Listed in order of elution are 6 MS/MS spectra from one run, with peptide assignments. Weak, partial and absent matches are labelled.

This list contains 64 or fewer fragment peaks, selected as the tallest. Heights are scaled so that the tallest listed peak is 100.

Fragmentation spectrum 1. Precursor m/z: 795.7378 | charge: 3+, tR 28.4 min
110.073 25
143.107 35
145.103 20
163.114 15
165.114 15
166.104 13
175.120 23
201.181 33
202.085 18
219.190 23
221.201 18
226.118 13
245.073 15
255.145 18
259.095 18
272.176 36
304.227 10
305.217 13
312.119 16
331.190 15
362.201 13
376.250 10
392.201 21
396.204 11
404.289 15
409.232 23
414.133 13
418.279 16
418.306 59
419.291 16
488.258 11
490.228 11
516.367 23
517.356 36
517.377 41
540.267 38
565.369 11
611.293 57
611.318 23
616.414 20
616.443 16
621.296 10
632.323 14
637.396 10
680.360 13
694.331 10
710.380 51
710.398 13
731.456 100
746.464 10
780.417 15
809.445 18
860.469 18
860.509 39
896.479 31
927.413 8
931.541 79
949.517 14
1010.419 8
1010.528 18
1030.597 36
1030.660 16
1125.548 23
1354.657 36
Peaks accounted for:
y1 +R 175.120
y2 +P 272.176
y3 +H 409.232
y4 +M 540.267
y5 +A 611.318
y6 +V 710.380
y7 +V 809.445
y8 +S 896.479
y9 +N 1010.528
y10 +D 1125.548
b2 +(+304.21)-LV 517.356
b3 +V 616.443
b4 +D 731.456
b5 +E 860.509
b6 +A 931.541
b7 +V 1030.597
y2-NH3 255.145
y3-NH3 392.201
imm H 110.073
Peptide call: (+304.21)-LVVDEAVNDDNSVVAMHPR at M+1
Confidence in the match: 95%
Other candidates: n/a

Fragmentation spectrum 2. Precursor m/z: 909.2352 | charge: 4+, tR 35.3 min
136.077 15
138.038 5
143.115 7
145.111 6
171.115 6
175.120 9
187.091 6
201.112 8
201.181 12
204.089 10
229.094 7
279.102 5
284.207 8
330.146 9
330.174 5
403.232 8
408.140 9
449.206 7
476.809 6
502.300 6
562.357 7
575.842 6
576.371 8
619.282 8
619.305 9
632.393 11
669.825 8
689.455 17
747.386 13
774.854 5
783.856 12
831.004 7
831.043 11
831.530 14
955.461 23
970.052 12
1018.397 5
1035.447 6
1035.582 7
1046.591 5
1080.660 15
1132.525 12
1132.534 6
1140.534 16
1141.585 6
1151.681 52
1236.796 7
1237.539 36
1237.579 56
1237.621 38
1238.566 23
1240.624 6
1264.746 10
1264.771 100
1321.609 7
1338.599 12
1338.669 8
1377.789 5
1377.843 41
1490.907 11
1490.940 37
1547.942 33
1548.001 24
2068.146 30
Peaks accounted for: no ion series assigned
Peptide call: no peptide assigned

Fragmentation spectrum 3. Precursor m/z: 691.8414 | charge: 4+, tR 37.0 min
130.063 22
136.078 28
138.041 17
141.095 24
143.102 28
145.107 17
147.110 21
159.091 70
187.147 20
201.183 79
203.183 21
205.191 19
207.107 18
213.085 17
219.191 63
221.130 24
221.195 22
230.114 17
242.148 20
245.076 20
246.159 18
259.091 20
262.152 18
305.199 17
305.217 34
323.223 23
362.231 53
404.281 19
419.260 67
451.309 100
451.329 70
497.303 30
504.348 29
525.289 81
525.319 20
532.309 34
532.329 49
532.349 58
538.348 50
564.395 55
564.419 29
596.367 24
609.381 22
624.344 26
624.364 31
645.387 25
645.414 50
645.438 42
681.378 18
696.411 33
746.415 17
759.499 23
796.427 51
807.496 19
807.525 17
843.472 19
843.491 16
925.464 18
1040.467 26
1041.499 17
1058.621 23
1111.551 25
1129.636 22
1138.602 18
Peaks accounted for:
y1 +K(+304.21) 451.309
y2 +L 564.395
y4 +GW 807.496
y7 +DSE 1138.602
b1 +(+304.21)-G 362.231
b2 +Y 525.289
b3 +V 624.364
b4 +G 681.378
b5 +D 796.427
b6 +E 925.464
b7 +D 1040.467
y18-NH3++ 1111.551
a2 497.303
a3 596.367
imm Y 136.078
imm W 159.091
Peptide call: (+304.21)-GYVGDEDATAQTLDSEGWLK(+304.21) at M+1
Confidence in the match: 80%
Other candidates: (+304.21)-GYVGDEDATAQ(+0.98)TLDSEGWLK(+304.21) - 15%
The extra dalton could be deamidation or an isotope peak.

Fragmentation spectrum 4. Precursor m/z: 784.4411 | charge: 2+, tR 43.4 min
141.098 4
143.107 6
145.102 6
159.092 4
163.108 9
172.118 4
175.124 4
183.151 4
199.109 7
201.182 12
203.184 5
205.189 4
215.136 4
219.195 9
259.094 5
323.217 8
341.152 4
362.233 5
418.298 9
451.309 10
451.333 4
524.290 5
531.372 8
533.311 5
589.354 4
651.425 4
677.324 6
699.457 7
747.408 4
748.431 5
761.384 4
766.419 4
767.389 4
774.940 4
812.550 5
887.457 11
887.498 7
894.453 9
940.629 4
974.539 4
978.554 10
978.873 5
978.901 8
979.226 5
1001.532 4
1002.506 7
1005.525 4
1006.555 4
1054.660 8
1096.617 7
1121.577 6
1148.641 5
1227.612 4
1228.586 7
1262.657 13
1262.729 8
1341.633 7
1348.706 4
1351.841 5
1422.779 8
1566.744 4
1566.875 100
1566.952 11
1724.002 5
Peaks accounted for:
y5 589.354
y9 1005.525
b1 +(+304.21)-G 362.233
b7 978.554
b9 +GI 1148.641
precursor-H2O++ 774.940
precursor 1566.875
Peptide call: (+304.21)-GSLSTVEGILMR at M+1
Confidence in the match: 35%
Other candidates: n/a

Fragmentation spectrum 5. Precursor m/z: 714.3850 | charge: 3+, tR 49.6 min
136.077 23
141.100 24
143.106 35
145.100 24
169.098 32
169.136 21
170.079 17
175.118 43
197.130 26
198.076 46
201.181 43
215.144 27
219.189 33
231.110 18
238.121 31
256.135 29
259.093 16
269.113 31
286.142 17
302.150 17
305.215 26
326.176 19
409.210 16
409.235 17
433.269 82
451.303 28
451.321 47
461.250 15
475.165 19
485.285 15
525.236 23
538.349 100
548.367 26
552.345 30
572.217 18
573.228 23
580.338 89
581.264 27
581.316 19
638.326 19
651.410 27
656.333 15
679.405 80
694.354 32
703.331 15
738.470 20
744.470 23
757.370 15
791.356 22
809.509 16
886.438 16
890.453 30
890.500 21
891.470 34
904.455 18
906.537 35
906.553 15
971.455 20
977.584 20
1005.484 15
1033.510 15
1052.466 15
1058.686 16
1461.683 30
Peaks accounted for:
y1 +K(+304.21) 451.321
y2 +S 538.349
y4 +SI 738.470
y5 +A 809.509
y6 +P 906.553
y7 +A 977.584
b7 656.333
b8 +T 757.370
b9 +F 904.455
b6-H2O 525.236
b7-H2O 638.326
b9-H2O 886.438
b10-H2O 1033.510
tag ion 305.215
Peptide call: EIAGDGLTFFIAPASISK(+304.21)
Confidence in the match: 99%
Other candidates: n/a

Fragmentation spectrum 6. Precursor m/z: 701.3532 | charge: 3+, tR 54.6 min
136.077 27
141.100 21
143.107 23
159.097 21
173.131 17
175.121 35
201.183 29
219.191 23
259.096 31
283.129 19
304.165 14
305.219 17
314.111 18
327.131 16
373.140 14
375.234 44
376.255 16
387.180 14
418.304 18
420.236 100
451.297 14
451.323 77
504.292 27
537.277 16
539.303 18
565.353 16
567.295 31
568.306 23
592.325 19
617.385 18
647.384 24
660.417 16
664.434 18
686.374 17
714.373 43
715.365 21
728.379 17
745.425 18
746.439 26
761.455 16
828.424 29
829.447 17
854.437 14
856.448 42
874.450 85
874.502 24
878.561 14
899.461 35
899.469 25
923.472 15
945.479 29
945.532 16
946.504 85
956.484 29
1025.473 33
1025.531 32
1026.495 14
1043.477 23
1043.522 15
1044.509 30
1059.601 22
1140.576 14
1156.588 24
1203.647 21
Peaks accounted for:
y1 +R 175.121
y3 +SI 375.234
y6 +QLE 745.425
y7 +E 874.450
b1 +(+304.21)-D 420.236
b3 +FF 714.373
b4 +N 828.424
b5 +A 899.461
b6 +G 956.484
b7 +S 1043.522
b8 +L 1156.588
y7-H2O 856.448
b7-NH3 1026.495
a2 539.303
a3 686.374
Peptide call: (+304.21)-DFFNAGSLAEQLESIR at M+1
Confidence in the match: 75%
Other candidates: (+304.21)-DFFNAGSLAEQ(+0.98)LESIR - 20%
The extra dalton could be deamidation or an isotope peak.

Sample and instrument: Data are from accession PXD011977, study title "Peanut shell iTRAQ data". Sample source (organism): Arachis hypogaea. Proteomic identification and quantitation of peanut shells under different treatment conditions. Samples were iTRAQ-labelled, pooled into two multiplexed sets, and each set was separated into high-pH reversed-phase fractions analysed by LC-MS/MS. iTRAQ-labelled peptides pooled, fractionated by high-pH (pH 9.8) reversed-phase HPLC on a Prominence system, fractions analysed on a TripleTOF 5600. Recorded for this sample: run type: fraction series; material: shell; extract: high-pH reversed-phase peptide fraction; itraq channels: mixed treatment conditions. Enzyme: trypsin. Note that the instrument was TripleTOF 5600.